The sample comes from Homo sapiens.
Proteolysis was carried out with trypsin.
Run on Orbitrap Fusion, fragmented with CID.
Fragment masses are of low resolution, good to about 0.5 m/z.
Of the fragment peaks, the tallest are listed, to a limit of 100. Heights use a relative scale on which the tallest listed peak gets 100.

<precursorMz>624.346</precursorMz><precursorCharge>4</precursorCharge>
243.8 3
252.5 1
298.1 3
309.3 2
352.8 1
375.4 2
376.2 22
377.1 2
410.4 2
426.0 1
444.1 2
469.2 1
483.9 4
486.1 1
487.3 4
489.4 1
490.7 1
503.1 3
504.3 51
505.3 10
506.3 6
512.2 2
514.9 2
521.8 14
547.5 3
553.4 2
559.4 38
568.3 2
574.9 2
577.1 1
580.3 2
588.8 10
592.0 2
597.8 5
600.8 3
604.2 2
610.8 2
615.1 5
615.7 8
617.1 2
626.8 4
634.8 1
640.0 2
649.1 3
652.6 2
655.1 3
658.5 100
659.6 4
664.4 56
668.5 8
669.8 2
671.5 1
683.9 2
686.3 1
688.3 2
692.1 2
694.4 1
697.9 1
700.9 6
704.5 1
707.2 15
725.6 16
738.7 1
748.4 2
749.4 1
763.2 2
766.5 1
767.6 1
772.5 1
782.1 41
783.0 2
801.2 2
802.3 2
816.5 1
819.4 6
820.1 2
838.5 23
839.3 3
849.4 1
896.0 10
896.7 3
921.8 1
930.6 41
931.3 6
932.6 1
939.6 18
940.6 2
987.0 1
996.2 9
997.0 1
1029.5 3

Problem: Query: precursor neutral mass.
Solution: With 1.00728 as the proton mass, (m/z − 1.00728) × 4 = 2493.355 Da.

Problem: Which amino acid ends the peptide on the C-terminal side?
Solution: Lysine, symbol K.

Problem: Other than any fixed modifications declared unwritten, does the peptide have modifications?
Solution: Yes. Modification entry: a TMT 6/10/11-plex tag on the N-terminus and a TMT 6/10/11-plex tag on K17.

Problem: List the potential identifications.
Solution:
- [TMT6plex]-SYRDDIDLQNLIDSLQK[TMT6plex] 99%

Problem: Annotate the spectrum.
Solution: 309.3 y3^2+; 376.2 y1; 377.1 y1 isotope; 487.3 y2-NH3; 504.3 y2; 505.3 y2 isotope; 604.2 b8^2+; 668.5 b9^2+; 700.9 y10^2+; 725.6 b10^2+; 782.1 b11^2+; 819.4 y5; 838.5 b12^2+; 896.0 b13^2+; 939.6 b14^2+; 996.2 b15^2+

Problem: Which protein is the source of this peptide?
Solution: Tetraspanin-14 (TSPAN14, Q8NG11), residues 133 to 149.